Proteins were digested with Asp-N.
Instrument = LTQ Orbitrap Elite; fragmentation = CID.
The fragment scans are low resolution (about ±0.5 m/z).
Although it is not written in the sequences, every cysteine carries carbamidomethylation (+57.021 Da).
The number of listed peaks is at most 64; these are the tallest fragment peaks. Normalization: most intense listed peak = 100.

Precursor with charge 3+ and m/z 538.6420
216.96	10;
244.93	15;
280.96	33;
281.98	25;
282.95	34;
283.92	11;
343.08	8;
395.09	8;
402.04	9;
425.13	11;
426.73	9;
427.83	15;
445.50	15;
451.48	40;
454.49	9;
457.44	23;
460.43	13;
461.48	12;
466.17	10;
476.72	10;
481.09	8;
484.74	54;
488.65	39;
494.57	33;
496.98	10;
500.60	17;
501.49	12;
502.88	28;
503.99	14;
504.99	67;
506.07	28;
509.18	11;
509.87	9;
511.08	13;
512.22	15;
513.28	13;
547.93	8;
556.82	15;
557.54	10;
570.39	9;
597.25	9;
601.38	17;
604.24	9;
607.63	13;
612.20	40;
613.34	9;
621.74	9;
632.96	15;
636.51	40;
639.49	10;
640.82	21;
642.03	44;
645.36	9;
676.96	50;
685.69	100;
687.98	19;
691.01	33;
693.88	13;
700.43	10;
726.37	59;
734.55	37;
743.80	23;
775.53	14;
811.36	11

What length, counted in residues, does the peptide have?
The peptide is 14 residues long.

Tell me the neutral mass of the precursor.
A neutral mass of 1612.904 Da follows from (m/z − 1.00728) × 3.

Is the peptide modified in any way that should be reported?
No, none to report.

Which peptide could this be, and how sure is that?
#1 DESGLHRLFVKGKK | 0.99

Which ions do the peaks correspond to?
b2: 244.93
y4: 460.43
y8^2+: 488.65
y9^2+: 556.82
y11^2+ or b11^2+: 642.03
y12^2+: 685.69
b13^2+: 734.55

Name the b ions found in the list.
b2 and b13.

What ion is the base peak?
The m/z 685.69 peak is y12^2+, meaning the last 12 residues (SGLHRLFVKGKK), charge 2+.